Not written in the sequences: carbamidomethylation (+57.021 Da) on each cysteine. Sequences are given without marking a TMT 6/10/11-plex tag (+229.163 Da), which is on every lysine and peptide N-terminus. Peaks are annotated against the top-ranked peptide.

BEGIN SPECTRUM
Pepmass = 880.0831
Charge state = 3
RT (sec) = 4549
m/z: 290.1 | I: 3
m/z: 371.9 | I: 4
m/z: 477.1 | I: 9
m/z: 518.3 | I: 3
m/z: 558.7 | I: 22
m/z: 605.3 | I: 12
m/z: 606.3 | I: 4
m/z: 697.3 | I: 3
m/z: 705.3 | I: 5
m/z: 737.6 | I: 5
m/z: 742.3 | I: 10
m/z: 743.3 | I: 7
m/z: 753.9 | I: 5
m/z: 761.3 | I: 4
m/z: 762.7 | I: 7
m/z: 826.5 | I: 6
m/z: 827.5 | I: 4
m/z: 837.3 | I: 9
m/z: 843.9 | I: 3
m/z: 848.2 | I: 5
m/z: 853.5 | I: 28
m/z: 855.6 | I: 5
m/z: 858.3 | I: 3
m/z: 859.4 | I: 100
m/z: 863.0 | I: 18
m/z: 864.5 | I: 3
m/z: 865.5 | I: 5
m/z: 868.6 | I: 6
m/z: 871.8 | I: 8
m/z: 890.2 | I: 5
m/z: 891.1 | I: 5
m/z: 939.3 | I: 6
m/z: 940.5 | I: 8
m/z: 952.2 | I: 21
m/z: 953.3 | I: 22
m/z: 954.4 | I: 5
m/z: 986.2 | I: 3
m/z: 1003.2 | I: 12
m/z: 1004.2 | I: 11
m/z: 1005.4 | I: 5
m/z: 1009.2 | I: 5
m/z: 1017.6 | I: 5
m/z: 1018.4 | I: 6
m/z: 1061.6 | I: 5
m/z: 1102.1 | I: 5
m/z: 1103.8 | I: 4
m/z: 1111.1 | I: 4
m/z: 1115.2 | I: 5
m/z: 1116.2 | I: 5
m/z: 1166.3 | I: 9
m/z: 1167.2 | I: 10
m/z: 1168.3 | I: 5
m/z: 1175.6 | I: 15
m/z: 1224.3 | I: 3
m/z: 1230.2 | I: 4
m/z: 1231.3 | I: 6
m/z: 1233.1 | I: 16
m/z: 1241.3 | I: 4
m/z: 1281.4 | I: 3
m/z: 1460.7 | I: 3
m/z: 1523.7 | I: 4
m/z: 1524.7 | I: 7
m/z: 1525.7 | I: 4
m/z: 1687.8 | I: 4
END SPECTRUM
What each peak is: 290.1: y2; 605.3: y5; 742.3: y6; 952.2: y8; 477.1: y8^2; 1115.2: y9; 558.7: y9^2; 1230.2: y10; 939.3: y15^2; 761.3: b5; 890.2: b6; 1003.2: b7; 1166.3: b8; 843.9: b12^2; 837.3: y7-18; 606.3: y5 iso1
Sequence: PTM(+15.99)ADELYNQDYPIHSVEDR
How sure: 0.80
Other candidates: P(+15.99)TMADELYNQDYPIHSVEDR 0.20
The doubt is over which residue is modified.
From protein: Glycine amidinotransferase, mitochondrial (GATM, P50440); Measured neutral mass: 2637.227 Da

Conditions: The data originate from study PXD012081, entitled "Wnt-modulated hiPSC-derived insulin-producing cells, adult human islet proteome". The material is from Homo sapiens. Sample details: run type: fraction series; material: hiPSC-derived pancreatic endocrine cells and adult pancreatic islets (mixed in TMT pool); extract: basic pH reversed-phase peptide fraction. For digestion, trypsin was used. Fragment spectra were generated by CID and measured on Orbitrap Fusion. Fragment masses are of low resolution, good to about 0.5 m/z.